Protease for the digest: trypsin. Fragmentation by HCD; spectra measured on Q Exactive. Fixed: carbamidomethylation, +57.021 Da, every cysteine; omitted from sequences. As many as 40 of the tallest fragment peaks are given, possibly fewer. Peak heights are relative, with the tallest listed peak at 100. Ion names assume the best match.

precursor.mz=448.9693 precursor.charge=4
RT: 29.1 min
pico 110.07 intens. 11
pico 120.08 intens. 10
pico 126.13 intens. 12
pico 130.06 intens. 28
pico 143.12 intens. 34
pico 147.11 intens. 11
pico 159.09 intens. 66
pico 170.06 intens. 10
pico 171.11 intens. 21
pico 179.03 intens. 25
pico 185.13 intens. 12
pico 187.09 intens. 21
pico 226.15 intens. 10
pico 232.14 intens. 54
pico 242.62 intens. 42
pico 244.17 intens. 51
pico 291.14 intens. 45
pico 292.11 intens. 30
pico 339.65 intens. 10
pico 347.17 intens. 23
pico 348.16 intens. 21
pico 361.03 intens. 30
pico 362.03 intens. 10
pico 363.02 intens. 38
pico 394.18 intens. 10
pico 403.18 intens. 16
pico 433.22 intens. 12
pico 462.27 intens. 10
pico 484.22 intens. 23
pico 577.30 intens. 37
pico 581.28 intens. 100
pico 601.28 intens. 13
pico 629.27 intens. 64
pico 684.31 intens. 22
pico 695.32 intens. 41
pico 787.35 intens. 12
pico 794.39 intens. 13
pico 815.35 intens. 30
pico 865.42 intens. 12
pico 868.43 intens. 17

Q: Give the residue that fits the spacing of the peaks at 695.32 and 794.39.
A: Gap 99.07: valine (V), residue mass 99.07.

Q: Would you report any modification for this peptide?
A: No, none to report.

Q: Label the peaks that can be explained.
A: Imm-H = 110.07; int. AV-CO = 143.12; Imm-W = 159.09; int. AV = 171.11; int. IA = 185.13; y2 = 232.14; y4^2+ = 242.62; y5^2+ = 291.14; y6-NH3^2+ = 339.65; y3 = 347.17; y6^2+ = 348.16; b3 = 403.18; y8^2+ = 433.22; y4 = 484.22; y5 = 581.28; a5 = 601.28; b5 = 629.27; y6 = 695.32; a6 = 787.35; y7 = 794.39; b6 = 815.35; y8 = 865.42

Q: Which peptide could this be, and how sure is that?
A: MDRPEWIAVNPHDGR
Confidence in the match: 0.99

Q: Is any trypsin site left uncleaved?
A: There are none.

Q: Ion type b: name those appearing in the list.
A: b3, b5 and b6.